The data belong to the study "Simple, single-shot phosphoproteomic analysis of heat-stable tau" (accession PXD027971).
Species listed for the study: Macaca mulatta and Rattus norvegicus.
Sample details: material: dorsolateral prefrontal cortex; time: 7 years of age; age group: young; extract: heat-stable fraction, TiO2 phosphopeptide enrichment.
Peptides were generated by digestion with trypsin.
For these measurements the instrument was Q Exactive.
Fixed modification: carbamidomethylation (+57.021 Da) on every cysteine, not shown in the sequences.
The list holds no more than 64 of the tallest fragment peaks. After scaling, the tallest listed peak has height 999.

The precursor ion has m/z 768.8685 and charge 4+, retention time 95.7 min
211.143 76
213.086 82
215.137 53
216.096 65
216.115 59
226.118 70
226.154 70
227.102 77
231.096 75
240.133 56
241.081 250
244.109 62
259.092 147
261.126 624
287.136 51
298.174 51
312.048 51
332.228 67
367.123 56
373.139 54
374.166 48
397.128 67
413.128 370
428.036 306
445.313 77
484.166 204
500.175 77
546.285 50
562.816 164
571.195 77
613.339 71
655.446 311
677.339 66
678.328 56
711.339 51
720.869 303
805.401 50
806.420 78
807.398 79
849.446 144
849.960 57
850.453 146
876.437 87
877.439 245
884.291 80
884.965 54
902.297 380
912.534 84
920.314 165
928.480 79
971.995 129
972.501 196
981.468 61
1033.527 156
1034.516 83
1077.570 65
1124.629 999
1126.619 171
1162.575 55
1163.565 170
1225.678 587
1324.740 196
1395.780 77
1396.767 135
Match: EEGDASEDSPLSSASSQAVTPDEQPILGKK
Conf.: 0.90
Modifications: none
Elemental formula: C127H206N34O54
Error: +1.0 ppm
Matched intensity: 58%
Bonds covered: 14 of 29
Neutral mass: 3071.445 Da
Residues the ladder does not order: G3-S9, P10-L11, S15-Q17, P21-D22, E23-Q24, P25-I26, G28-K30
Peak assignments:
211.143 76 internal-PL
213.086 82 internal-PD
215.137 53 ?
216.096 65 internal-SQ
216.115 59 ?
226.118 70 internal-QP
226.154 70 ?
227.102 77 ?
231.096 75 a2
240.133 56 ?
241.081 250 b2-H2O
244.109 62 ?
259.092 147 b2
261.126 624 ?
287.136 51 internal-SQA
298.174 51 internal-SPL
312.048 51 ?
332.228 67 y3
367.123 56 ?
373.139 54 ?
374.166 48 internal-ASSQ
397.128 67 ?
413.128 370 b4-H2O
428.036 306 ?
445.313 77 y4
484.166 204 b5-H2O
500.175 77 ?
546.285 50 ?
562.816 164 y10^2+
571.195 77 b6-H2O
613.339 71 y11^2+
655.446 311 y6
677.339 66 ?
678.328 56 ?
711.339 51 ?
720.869 303 ?
805.401 50 ?
806.420 78 ?
807.398 79 ?
849.446 144 y16^2+
849.960 57 ?
850.453 146 ?
876.437 87 ?
877.439 245 ?
884.291 80 ?
884.965 54 y17^2+
902.297 380 b9-H2O
912.534 84 y8
920.314 165 b9
928.480 79 y18^2+
971.995 129 y19^2+
972.501 196 y19^2+ iso1
981.468 61 ?
1033.527 156 ?
1034.516 83 ?
1077.570 65 ?
1124.629 999 y10
1126.619 171 ?
1162.575 55 ?
1163.565 170 ?
1225.678 587 y11
1324.740 196 y12
1395.780 77 y13
1396.767 135 ?